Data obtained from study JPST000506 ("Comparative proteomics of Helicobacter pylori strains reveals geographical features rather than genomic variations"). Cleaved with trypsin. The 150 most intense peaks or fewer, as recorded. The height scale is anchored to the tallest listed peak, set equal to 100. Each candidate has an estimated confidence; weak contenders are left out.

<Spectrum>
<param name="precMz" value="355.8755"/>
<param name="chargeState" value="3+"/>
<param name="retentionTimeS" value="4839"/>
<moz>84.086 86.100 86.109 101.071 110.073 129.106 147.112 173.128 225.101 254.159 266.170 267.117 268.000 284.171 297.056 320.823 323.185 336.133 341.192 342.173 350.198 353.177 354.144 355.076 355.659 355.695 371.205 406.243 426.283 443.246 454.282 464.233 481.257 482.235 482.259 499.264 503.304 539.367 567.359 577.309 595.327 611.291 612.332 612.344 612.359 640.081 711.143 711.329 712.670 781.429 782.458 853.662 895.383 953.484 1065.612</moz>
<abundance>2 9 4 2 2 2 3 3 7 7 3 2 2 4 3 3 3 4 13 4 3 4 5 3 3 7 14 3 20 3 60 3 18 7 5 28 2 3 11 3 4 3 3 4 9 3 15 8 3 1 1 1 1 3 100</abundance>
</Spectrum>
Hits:
#1 RPSLIQSHK - 50%
#2 RPSLLQSHK - 50%
Leucine and isoleucine cannot be told apart here.
Neutral mass: 1064.605 Da
Assignments, assuming the first:
101.07 → imm(Q)
110.07 → imm(H)
147.11 → y1
254.16 → b2
284.17 → y2
323.19 → b3-H2O
341.19 → b3
350.20 → precursor-NH3 3+
371.21 → y3
426.28 → a4
454.28 → b4
481.26 → y4-H2O
482.24 → y4-NH3
482.26 → y4-H2O 13C
499.26 → y4
539.37 → a5
567.36 → b5
595.33 → y5-NH3
612.34 → y5
782.46 → b7
1065.61 → precursor